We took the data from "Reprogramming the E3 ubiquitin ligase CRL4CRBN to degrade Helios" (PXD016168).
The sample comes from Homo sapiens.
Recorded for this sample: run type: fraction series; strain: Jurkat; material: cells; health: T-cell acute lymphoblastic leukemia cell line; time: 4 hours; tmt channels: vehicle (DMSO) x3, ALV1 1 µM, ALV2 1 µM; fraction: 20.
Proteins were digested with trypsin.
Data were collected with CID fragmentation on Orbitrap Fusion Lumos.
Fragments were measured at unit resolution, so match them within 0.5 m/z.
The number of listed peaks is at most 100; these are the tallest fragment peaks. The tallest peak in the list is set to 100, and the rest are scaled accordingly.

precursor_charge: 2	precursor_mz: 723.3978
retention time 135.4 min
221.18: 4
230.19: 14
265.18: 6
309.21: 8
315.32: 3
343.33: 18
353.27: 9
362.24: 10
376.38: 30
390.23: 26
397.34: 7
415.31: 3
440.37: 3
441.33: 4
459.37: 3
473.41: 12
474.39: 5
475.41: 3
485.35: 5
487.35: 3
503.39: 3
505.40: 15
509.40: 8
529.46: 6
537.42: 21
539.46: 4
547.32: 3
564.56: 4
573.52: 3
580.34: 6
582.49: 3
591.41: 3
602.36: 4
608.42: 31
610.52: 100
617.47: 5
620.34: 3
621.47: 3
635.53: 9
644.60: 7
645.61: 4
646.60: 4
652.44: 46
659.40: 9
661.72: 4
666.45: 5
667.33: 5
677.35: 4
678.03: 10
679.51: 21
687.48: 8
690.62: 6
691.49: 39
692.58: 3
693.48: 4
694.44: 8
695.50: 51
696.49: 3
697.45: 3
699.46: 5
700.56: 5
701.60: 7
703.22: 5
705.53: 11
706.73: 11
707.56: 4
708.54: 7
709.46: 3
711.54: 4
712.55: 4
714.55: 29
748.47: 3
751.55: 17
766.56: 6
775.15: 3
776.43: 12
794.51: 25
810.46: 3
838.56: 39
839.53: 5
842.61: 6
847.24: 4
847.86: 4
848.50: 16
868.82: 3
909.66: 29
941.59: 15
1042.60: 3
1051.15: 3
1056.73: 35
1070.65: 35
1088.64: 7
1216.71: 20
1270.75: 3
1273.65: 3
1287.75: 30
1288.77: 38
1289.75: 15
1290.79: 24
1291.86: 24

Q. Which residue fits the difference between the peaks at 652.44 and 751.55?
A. Gap 99.11: valine (V), residue mass 99.07.

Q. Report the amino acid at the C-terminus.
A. K = lysine.

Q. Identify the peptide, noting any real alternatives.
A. [+229.1629]-C[+57.0215]FASVFEK[+229.1629]
Conf.: confident, 99%

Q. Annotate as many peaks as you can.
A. 362.24: a1+, 376.38: y1+, 390.23: b1+, 505.40: y2+, 509.40: a2+, 537.42: b2+, 580.34: a3+, 608.42: b3+, 635.53: y3-NH3+, 652.44: y3+, 677.35: b4-H2O+, 695.50: b4+, 696.49: b4+ isotope, 714.55: prec-H2O++, 751.55: y4+, 766.56: a5+, 776.43: b5-H2O+, 794.51: b5+, 838.56: y5+, 839.53: y5+ isotope, 909.66: y6+, 941.59: b6+, 1042.60: a7+, 1056.73: y7+, 1070.65: b7+

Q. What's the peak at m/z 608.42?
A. m/z 608.42 is assigned as b3+, that is, the first 3 residues (CFA), charge 1+.

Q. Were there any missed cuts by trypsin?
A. No missed cleavages.

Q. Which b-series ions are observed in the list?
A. b1, b2, b3, b4, b5, b6 and b7.